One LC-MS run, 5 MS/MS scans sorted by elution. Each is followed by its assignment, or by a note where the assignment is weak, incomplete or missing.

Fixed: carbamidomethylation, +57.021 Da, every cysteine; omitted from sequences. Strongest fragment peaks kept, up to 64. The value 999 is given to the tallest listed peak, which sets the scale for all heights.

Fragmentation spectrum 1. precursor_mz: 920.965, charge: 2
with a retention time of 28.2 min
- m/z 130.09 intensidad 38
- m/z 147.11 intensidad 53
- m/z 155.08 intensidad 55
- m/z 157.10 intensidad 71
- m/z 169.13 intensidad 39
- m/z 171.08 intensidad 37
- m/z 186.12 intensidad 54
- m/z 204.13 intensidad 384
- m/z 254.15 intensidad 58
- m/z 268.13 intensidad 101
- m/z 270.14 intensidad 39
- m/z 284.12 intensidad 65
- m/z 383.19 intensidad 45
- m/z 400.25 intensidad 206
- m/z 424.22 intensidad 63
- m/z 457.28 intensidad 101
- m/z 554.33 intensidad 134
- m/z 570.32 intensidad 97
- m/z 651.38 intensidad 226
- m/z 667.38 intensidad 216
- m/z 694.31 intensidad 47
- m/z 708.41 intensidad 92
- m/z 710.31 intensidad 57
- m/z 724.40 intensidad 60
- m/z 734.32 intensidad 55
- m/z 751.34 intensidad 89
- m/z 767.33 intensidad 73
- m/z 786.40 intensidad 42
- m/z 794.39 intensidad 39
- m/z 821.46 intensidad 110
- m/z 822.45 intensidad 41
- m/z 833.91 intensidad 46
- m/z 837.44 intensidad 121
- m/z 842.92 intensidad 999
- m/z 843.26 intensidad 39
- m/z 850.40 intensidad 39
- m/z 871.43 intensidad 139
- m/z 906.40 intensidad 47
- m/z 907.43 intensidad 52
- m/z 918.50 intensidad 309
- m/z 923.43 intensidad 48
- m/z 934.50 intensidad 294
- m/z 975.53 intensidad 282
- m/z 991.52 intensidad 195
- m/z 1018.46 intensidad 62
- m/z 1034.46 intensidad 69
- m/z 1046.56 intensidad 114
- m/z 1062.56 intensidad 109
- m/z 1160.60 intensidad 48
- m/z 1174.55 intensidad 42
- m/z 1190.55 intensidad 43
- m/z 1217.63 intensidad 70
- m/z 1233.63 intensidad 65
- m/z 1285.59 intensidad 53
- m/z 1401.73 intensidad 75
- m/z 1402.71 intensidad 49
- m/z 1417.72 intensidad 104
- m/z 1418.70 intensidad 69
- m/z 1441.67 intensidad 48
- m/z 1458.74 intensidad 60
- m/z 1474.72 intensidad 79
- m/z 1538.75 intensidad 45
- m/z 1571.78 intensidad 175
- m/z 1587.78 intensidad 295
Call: VGPP[+15.9949]GPSGNAGPP[+15.9949]GPP[+15.9949]GPVGK [possible, 50%]; VGPP[+15.9949]GP[+15.9949]SGNAGPPGPP[+15.9949]GPVGK [unlikely, 5%]; VGPP[+15.9949]GP[+15.9949]SGNAGPP[+15.9949]GPPGPVGK [unlikely, 5%]; another sequence or form [possible, 40%]
The doubt is over which residue is modified.
Observed mass: 1839.915 Da
Peak identities, taking the likeliest candidate: 842.92 y19++ | 204.13 y2 | 1587.78 y18 | 934.50 y10 | 667.38 y7 | 400.25 y4 | 991.52 y11 | 871.43 y20++ | 837.44 y9 | 1062.56 y12 | 1417.72 y16 | 268.13 GPP[+15.9949] internal | 457.28 y5 | 570.32 y6 | 1474.72 y17 | 157.10 b2 | 1233.63 y14 | 424.22 b5 | 724.40 y8 | 254.15 b3 | 155.08 GP internal | 186.12 y2-H2O | 147.11 y1 | 907.43 b11 | 1441.67 b17 | 833.91 y19-H2O++ | 1174.55 b14 | 794.39 y18++ | 850.40 b10 | 130.09 y1-NH3 | 171.08 P[+15.9949]G internal

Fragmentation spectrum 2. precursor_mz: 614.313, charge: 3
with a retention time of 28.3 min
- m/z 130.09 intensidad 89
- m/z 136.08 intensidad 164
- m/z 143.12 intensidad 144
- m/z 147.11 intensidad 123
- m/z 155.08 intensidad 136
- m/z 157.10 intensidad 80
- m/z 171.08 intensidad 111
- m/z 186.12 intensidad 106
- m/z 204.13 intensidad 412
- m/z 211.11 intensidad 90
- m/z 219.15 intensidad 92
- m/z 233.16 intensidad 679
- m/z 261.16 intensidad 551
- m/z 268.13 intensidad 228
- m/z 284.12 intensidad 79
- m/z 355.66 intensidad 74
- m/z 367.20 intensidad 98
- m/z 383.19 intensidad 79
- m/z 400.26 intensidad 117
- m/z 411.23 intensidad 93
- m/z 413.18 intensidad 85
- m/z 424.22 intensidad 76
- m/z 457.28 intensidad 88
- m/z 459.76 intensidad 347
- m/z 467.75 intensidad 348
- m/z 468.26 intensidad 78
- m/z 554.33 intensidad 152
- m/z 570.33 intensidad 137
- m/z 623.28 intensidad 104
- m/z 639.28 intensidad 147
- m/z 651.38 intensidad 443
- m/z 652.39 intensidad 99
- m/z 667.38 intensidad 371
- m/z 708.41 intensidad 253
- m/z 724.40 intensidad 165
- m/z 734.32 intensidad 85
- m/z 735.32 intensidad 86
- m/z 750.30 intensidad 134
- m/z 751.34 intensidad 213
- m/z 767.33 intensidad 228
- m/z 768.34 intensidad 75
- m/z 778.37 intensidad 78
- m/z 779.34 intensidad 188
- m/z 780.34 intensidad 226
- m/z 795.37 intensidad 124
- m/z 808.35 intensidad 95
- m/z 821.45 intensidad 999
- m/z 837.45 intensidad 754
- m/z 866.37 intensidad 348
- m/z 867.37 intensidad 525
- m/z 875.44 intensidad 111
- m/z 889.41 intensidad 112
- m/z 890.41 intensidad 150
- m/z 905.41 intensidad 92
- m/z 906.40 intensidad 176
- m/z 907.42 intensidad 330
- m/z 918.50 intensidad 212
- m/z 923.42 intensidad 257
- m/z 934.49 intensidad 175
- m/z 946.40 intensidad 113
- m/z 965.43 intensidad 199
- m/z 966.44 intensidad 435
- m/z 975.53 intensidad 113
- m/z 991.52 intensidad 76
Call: VGPP[+15.9949]GP[+15.9949]SGNAGPPGPP[+15.9949]GPVGK [unlikely, 30%]; VGPP[+15.9949]GP[+15.9949]SGNAGPP[+15.9949]GPPGPVGK [unlikely, 20%]; VGPP[+15.9949]GPSGNAGPP[+15.9949]GPP[+15.9949]GPVGK [unlikely, 5%]; another sequence or form [possible, 45%]
The doubt is over which residue is modified.
Observed mass: 1839.917 Da
Peak identities, taking the likeliest candidate: 821.45 y9 | 204.13 y2 | 667.38 y7 | 459.76 y10++ | 923.42 b11 | 268.13 GPP[+15.9949] internal | 918.50 y10 | 906.40 b11-NH3 | 724.40 y8 | 570.33 y6 | 795.37 b9 | 147.11 y1 | 400.26 y4 | 975.53 y11 | 186.12 y2-H2O | 367.20 b4 | 411.23 y9++ | 905.41 b11-H2O | 130.09 y1-NH3 | 457.28 y5 | 157.10 b2 | 284.12 P[+15.9949]GP[+15.9949] internal | 424.22 b5

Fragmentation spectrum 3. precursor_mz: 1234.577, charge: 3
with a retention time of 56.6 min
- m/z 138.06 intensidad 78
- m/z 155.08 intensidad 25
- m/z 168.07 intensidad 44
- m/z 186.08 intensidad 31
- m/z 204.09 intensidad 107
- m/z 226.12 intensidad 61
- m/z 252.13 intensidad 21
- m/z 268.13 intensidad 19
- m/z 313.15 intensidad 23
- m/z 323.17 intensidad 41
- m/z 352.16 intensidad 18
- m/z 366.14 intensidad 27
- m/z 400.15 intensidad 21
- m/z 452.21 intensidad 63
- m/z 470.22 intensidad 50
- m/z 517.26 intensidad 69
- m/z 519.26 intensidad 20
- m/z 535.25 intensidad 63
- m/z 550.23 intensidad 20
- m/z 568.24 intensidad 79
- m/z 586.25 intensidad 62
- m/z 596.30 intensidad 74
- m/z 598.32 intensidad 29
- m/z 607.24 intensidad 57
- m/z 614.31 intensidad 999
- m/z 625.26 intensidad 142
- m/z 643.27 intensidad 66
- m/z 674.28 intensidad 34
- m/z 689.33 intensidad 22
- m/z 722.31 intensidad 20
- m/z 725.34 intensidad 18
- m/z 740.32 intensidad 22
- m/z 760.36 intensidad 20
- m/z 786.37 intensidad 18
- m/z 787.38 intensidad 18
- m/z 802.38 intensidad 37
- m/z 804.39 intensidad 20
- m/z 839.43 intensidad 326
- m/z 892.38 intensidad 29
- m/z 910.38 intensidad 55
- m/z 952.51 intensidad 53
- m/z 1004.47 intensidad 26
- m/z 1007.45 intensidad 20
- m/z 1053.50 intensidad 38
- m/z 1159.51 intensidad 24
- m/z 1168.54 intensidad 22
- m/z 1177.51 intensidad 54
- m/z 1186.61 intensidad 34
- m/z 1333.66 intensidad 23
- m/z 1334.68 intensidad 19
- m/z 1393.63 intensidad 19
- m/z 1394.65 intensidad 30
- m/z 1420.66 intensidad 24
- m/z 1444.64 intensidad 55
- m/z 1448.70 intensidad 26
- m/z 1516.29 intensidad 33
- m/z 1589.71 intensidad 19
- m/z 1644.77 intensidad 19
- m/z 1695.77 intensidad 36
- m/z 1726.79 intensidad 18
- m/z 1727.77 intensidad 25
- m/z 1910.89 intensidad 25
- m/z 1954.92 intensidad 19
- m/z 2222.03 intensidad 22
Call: TGDSGPAGPP[+15.9949]GPP[+15.9949]GPP[+15.9949]GPPGPPSGGYDFSFLPQPP[+15.9949]QEK [unlikely, 35%]; another sequence or form [likely, 65%]
Observed mass: 3700.709 Da
Peak identities: 614.31 y5 | 839.43 y7 | 625.26 b8-H2O | 568.24 b7-H2O | 596.30 y5-H2O | 517.26 y4 | 643.27 b8 | 535.25 PP[+15.9949]GPP[+15.9949]G internal | 586.25 b7 | 226.12 PQ internal | 910.38 b11 | 1444.64 b17 | 1177.51 b14 | 952.51 y8 | 323.17 PQP internal | 1695.77 b20 | 1186.61 y10 | 892.38 b11-H2O | 1448.70 y12 | 155.08 GP internal | 1159.51 b14-H2O | 1333.66 y11 | 313.15 SGPA internal | 740.32 b9 | 252.13 GPP internal | 400.15 b5-H2O | 519.26 PP[+15.9949]GPPG internal | 1007.45 b12 | 722.31 b9-H2O | 268.13 GPP[+15.9949] internal | 725.34 y6-NH3

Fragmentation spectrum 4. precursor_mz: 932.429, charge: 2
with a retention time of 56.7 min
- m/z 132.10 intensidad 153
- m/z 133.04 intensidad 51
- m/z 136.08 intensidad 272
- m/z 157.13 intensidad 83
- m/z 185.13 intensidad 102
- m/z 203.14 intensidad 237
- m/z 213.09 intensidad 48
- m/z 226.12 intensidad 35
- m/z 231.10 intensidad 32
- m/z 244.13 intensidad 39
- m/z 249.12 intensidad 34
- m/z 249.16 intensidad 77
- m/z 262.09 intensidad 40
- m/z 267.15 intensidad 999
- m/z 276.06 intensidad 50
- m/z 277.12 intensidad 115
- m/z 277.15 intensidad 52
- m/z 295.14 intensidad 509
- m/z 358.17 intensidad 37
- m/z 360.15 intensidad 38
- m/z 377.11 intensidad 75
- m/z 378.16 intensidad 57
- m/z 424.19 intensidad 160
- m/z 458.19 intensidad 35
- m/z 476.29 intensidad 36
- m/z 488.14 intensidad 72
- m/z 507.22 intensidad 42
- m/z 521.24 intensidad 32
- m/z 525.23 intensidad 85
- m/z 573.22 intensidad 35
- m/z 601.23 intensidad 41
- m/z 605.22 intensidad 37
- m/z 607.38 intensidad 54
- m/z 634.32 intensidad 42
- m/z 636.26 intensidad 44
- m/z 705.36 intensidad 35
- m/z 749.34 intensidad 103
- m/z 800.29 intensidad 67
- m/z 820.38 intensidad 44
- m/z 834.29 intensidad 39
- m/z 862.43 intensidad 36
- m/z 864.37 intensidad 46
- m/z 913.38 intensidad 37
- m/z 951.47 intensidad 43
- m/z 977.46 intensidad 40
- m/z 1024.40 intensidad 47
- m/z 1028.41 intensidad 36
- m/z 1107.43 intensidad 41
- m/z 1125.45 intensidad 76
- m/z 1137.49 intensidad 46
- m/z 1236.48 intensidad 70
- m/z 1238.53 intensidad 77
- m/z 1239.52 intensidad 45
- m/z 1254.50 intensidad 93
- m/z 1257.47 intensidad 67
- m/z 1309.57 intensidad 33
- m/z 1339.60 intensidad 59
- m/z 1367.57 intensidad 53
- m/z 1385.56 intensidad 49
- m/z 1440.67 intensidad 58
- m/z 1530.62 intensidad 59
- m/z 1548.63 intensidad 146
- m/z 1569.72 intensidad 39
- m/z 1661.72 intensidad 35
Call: FFETCDLDNDKYIAL [confident, 99%]
Modifications: only the fixed ones | Share of listed intensity explained: 76% | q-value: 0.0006 | Protein: SPARC (Sparc, P07214) | Residues: 268-282 | Observed mass: 1862.843 Da | Cleavage: one end was not made by the enzyme
Peak identities: 267.15 a2 | 295.14 b2 | 136.08 Imm-Y | 203.14 y2 | 424.19 b3 | 132.10 y1 | 1548.63 b12 | 277.12 FE internal | 185.13 y2-H2O | 525.23 b4 | 249.16 YI-CO internal | 377.11 TCD internal | 800.29 b6 | 1257.47 b10 | 1530.62 b12-H2O | 1440.67 y12 | 378.16 FET internal | 607.38 y5 | 1367.57 b11-H2O | 277.15 YI internal | 133.04 Imm-C(cam) | 276.06 CD internal | 1385.56 b11 | 213.09 ET-H2O internal | 951.47 y8 | 507.22 b4-H2O | 262.09 TC internal | 244.13 DK internal | 1569.72 y13 | 360.15 FET-H2O internal | 913.38 b7 | 358.17 NDK internal | 476.29 KYIA internal | 1028.41 b8 | 1661.72 b13 | 458.19 DLDN internal | 249.12 FE-CO internal | 231.10 ET internal | 521.24 NDKY internal

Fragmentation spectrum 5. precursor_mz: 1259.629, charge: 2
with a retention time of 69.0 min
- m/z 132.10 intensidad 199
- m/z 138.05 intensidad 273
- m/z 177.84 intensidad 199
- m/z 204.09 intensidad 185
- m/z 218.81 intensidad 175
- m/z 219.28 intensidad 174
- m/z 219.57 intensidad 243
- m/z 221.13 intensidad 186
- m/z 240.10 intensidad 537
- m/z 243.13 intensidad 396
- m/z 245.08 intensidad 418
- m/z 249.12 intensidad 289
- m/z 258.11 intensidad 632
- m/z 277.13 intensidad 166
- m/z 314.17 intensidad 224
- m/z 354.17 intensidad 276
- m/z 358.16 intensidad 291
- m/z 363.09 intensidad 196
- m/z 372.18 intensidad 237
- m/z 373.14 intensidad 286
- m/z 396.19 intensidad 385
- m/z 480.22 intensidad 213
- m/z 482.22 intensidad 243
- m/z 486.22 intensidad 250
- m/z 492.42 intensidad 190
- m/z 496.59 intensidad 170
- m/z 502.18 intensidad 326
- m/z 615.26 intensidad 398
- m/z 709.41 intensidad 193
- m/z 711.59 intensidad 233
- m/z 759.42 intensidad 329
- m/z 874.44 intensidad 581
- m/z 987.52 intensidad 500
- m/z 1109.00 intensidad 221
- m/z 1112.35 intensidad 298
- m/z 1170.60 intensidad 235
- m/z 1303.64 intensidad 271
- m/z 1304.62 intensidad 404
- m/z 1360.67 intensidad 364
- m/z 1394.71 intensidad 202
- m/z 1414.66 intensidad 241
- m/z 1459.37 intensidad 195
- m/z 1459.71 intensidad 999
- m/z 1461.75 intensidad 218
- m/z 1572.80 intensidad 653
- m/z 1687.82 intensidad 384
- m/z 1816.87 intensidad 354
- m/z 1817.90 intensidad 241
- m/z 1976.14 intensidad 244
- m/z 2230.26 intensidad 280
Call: TFFILHDINSDGVLDEQELEAL [confident, 99%]
Modifications: none | Share of listed intensity explained: 47% | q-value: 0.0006 | Protein: Nucleobindin-1 (Nucb1, Q02819) | Residues: 246-267 | Observed mass: 2517.243 Da | Cleavage: one end was not made by the enzyme
Peak identities: 1459.71 b13 | 1572.80 b14 | 874.44 b7 | 987.52 b8 | 396.19 b3 | 1687.82 b15 | 1360.67 b12 | 1816.87 b16 | 759.42 b6 | 502.18 DEQE internal | 249.12 b2 | 373.14 DEQ internal | 354.17 ELE-H2O internal | 1303.64 b11 | 372.18 ELE internal | 1170.60 b10-H2O | 314.17 y3-H2O | 480.22 HDIN internal | 132.10 y1 | 221.13 a2

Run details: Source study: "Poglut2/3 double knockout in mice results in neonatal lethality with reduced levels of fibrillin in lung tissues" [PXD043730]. The specimen is from Mus musculus. For digestion, trypsin was used. Instrument and fragmentation method: Q Exactive, HCD.